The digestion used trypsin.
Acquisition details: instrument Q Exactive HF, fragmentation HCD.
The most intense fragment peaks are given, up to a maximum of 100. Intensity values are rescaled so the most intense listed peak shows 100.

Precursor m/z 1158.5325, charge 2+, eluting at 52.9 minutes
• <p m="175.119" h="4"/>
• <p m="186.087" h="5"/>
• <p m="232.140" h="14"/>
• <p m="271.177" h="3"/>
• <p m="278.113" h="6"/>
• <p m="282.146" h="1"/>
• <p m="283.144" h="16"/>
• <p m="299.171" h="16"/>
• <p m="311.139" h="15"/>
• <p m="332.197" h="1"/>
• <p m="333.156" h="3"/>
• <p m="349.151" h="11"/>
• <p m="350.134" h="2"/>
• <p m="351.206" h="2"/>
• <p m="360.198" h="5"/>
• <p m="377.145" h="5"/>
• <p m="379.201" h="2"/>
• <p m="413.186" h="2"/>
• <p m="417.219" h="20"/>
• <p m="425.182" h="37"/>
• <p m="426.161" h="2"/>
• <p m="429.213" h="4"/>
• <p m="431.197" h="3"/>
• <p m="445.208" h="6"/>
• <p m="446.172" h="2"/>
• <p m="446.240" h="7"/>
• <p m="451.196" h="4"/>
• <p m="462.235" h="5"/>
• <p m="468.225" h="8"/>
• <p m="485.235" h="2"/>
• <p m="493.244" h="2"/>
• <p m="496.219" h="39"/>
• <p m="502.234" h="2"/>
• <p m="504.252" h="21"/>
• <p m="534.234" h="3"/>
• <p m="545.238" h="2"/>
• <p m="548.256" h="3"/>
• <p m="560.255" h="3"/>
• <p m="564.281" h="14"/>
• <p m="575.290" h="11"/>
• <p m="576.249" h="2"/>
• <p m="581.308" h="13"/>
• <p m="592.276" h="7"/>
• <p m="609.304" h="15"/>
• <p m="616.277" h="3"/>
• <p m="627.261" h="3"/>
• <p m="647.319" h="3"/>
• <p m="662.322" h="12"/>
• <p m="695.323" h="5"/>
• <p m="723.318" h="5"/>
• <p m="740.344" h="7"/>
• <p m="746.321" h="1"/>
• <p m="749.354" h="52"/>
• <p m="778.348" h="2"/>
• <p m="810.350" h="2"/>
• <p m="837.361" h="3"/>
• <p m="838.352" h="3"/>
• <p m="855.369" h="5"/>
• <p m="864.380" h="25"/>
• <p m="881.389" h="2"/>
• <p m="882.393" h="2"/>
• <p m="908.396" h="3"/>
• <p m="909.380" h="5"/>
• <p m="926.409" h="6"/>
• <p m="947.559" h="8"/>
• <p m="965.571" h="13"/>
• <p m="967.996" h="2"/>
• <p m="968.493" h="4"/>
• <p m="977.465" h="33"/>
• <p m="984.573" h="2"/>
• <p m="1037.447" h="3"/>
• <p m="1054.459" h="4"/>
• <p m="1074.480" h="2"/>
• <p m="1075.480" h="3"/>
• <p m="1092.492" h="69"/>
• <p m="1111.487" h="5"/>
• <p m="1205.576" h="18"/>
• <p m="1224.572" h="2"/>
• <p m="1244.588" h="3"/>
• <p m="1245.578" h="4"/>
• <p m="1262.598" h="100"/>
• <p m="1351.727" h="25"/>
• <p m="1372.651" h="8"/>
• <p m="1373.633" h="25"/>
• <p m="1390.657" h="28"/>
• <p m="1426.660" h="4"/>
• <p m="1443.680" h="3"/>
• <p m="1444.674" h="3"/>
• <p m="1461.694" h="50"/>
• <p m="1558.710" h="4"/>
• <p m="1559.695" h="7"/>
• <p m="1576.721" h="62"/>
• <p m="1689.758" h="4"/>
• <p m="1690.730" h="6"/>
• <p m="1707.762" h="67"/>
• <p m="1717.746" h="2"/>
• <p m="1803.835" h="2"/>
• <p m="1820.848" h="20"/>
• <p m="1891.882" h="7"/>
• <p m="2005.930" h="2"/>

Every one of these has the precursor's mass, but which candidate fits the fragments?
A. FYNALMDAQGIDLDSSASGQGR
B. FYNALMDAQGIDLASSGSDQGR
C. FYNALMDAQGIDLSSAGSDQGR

A. Number of matched b and y ions: 30 for A, 25 for B and 25 for C.

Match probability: 0.99
Peak annotations: y13 1262.598, y11 1092.492, y17 1707.762, y16 1576.721, y8 749.354, y15 1461.694, b4 496.219, b3 425.182, y10 977.465, y14 1390.657, y9 864.380, y14-NH3 1373.633, y5 504.252, y18 1820.848, y4 417.219, y12 1205.576, internal-NAL 299.171, a2 283.144, b5 609.304, b2 311.139, y2 232.140, a5 581.308, y7 662.322, internal-YNA 349.151, y6 575.290, y14-H2O 1372.651, a4 468.225, b5-NH3 592.276, y16-NH3 1559.695, y19 1891.882, b6 740.344, internal-YN 278.113, b8 926.409, y17-NH3 1690.730, internal-NA 186.087, b7 855.369, b6-NH3 723.318, internal-YNAL 462.235, b10 1111.487, y3 360.198, b8-NH3 909.380, b9 1054.459, y16-H2O 1558.710, y13-NH3 1245.578, y1 175.119, y17-H2O 1689.758, y13-H2O 1244.588, y15-NH3 1444.674, b7-H2O 837.361, y15-H2O 1443.680, b8-H2O 908.396, b9-NH3 1037.447, internal-ALMD 431.197, b7-NH3 838.352, y20 2005.930, b11 1224.572, y11-H2O 1074.480, internal-MDAQ 446.172